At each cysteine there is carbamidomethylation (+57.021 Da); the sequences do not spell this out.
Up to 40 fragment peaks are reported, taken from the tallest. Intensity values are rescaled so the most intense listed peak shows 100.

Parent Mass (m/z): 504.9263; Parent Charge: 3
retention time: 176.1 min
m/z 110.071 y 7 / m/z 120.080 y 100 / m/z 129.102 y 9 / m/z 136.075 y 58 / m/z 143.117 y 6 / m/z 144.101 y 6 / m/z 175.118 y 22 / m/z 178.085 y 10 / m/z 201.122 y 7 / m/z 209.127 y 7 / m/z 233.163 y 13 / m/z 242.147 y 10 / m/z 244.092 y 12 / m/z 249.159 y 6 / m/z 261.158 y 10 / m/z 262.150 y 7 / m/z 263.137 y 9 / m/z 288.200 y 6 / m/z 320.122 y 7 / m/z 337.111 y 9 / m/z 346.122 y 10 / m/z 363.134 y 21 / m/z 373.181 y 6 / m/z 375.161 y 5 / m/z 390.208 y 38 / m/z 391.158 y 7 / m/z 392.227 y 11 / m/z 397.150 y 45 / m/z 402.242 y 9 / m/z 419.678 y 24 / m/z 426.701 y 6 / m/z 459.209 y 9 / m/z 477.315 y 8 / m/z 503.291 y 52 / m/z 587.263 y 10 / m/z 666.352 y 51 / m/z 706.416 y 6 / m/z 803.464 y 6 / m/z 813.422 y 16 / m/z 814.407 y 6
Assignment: ISED(+14.02)QLFYLQSR, probability 0.55; or ISE(+14.02)DQLFYLQSR, probability 0.35
Too few site-determining ions to place the modification firmly.
Peak identities (top candidate):
m/z 120.08: immonium F
m/z 136.08: immonium Y
m/z 503.29: y4
m/z 666.35: y5
m/z 390.21: y3
m/z 175.12: y1
m/z 813.42: y6
m/z 233.16: LF-28 internal
m/z 587.26: b5
m/z 261.16: LF internal
m/z 242.15: QL internal
m/z 346.12: SED(+14.02) internal
m/z 459.21: b4
m/z 262.15: y2
m/z 201.12: b2
m/z 373.18: y3-17

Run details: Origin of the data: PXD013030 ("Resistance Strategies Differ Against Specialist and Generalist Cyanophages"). Enzyme used for proteolysis: trypsin. Note that the data were acquired on Q Exactive with HCD fragmentation.